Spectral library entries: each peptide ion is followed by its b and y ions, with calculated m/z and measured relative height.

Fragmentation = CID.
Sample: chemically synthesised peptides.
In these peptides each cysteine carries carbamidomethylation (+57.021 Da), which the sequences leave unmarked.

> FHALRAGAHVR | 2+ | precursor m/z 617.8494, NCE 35
	{175.119, 10} y1
	{274.187, 7} y2
	{285.135, 100} b2
	{356.172, 57} b3
	{383.725, 7} y7^2
	{411.246, 13} y3
	{412.730, 3} b8^2
	{440.267, 17} y8^2
	{469.256, 13} b4
	{475.786, 27} y9^2
	{481.259, 97} b9^2
	{482.283, 17} y4
	{530.794, 47} b10^2
	{539.305, 50} y5
	{544.315, 23} y10^2
	{610.342, 77} y6
	{625.357, 17} b5
	{696.394, 7} b6
	{753.415, 7} b7
	{766.443, 7} y7
	{824.453, 30} b8
	{879.527, 3} y8
	{950.564, 7} y9
	{961.511, 47} b9
	{1060.580, 93} b10
	{1087.623, 3} y10

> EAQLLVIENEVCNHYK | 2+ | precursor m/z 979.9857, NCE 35
	{310.176, 6} y2
	{329.146, 8} b3
	{442.230, 9} b4
	{447.235, 7} y3
	{555.314, 19} b5
	{561.278, 11} y4
	{653.298, 3} y10^2
	{654.382, 30} b6
	{702.832, 5} y11^2
	{721.309, 29} y5
	{759.375, 5} y12^2
	{767.466, 14} b7
	{815.917, 15} y13^2
	{820.377, 22} y6
	{825.401, 6} b14^2
	{879.946, 8} y14^2
	{896.509, 16} b8
	{906.933, 3} b15^2
	{915.464, 6} y15^2
	{949.420, 22} y7
	{1010.552, 3} b9
	{1063.463, 41} y8
	{1139.594, 12} b10
	{1192.505, 62} y9
	{1238.663, 9} b11
	{1305.589, 100} y10
	{1398.693, 4} b12
	{1404.658, 54} y11
	{1512.736, 3} b13
	{1517.742, 13} y12
	{1630.826, 3} y13
	{1649.795, 10} b14
	{1812.859, 2} b15

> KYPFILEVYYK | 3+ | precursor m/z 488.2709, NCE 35
	{147.113, 3} y1
	{286.658, 6} y4^2
	{292.166, 3} b2
	{310.176, 14} y2
	{325.189, 15} b5^2
	{351.179, 11} y5^2
	{381.731, 53} b6^2
	{389.218, 2} b3
	{407.721, 97} y6^2
	{446.252, 43} b7^2
	{464.263, 5} y7^2
	{473.239, 47} y3
	{495.787, 16} b8^2
	{536.287, 43} b4
	{537.797, 14} y8^2
	{572.308, 53} y4
	{577.318, 8} b9^2
	{586.324, 3} y9^2
	{649.371, 100} b5
	{658.850, 13} b10^2
	{667.855, 1} y10^2
	{701.350, 86} y5
	{762.455, 16} b6
	{814.435, 39} y6
	{891.497, 8} b7
	{990.566, 1} b8

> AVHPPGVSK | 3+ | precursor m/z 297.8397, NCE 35
	{147.113, 2} y1
	{167.110, 2} y3^2
	{171.113, 11} b2
	{234.145, 11} y2
	{244.147, 3} y5^2
	{251.642, 2} b5^2
	{280.153, 7} b6^2
	{292.674, 31} y6^2
	{308.172, 15} b3
	{329.687, 3} b7^2
	{333.213, 6} y3
	{361.203, 100} y7^2
	{373.203, 2} b8^2
	{390.235, 11} y4
	{405.224, 2} b4
	{410.737, 55} y8^2
	{487.287, 7} y5
	{559.299, 4} b6
	{584.340, 7} y6

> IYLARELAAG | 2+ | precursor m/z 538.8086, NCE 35
	{218.114, 6} y3
	{277.155, 15} b2
	{331.198, 2} y4
	{373.713, 2} b6^2
	{390.239, 5} b3
	{400.735, 3} y8^2
	{430.255, 5} b7^2
	{460.240, 4} y5
	{461.276, 5} b4
	{465.774, 28} b8^2
	{482.267, 4} y9^2
	{501.293, 100} b9^2
	{616.341, 6} y6
	{617.377, 6} b5
	{687.378, 15} y7
	{746.420, 3} b6
	{800.462, 37} y8
	{859.504, 29} b7
	{930.541, 40} b8
	{963.526, 2} y9

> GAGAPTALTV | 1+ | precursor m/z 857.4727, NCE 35
	{354.177, 1} b5
	{455.225, 5} b6
	{526.262, 24} b7
	{601.356, 87} y6
	{639.346, 100} b8
	{672.393, 5} y7
	{729.414, 11} y8
	{740.394, 80} b9
	{800.451, 1} y9

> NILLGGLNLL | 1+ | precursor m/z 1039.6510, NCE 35
	{341.218, 2} b3
	{454.302, 2} b4
	{511.324, 2} b5
	{568.345, 8} b6
	{586.356, 8} y6
	{681.429, 15} b7
	{699.440, 9} y7
	{795.472, 28} b8
	{812.524, 11} y8
	{908.556, 100} b9
	{925.608, 2} y9

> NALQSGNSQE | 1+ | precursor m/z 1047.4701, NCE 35
	{299.171, 1} b3
	{363.151, 2} y3
	{427.230, 8} b4
	{477.194, 4} y4
	{514.262, 15} b5
	{534.215, 2} y5
	{571.283, 11} b6
	{621.247, 94} y6
	{685.326, 32} b7
	{749.306, 100} y7
	{772.358, 75} b8
	{862.390, 98} y8
	{900.417, 91} b9
	{933.427, 15} y9